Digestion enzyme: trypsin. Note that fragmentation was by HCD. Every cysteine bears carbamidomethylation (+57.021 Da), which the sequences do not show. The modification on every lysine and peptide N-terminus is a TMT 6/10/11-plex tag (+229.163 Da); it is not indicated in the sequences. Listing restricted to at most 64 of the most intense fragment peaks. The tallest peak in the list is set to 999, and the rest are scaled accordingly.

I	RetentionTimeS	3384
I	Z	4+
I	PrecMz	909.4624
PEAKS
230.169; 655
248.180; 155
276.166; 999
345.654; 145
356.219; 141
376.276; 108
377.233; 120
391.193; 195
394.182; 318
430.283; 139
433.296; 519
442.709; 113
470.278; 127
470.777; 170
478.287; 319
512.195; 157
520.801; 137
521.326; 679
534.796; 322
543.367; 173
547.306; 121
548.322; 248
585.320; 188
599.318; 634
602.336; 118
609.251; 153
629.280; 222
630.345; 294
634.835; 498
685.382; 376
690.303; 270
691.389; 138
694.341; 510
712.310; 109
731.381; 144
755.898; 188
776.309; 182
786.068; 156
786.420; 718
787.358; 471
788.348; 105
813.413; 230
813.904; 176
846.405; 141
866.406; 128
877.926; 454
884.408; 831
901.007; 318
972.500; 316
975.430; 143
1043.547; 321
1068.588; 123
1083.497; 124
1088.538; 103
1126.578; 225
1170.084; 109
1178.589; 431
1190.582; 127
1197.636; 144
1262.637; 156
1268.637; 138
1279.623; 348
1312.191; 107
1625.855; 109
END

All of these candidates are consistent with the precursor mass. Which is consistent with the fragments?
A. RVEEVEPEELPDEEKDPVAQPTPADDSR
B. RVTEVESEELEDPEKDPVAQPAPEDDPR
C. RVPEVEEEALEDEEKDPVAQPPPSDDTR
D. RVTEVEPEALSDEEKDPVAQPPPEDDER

Choice C, RVPEVEEEALEDEEKDPVAQPPPSDDTR. Matched b and y ion counts: 5 for A, 0 for B, 23 for C and 2 for D.

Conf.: 0.99
Peak annotations:
ion	m/z
y2	276.166
y3	391.193
y6	690.303
y6++	345.654
y7	787.358
y7++	394.182
y8	884.408
y8++	442.709
y10	1083.497
y12	1279.623
b4++	356.219
b6++	470.278
b7	1068.588
b7++	534.796
b8	1197.636
b8++	599.318
b9++	634.835
b11++	755.898
b12++	813.413
b13++	877.926
b16++	1178.589
b16+++	786.068
b19++	1312.191
y8-H2O	866.406
b16-NH3++	1170.084
internal PPSDD	512.195
internal EKD	602.336
internal PPPSDD	609.251
intact tag	230.169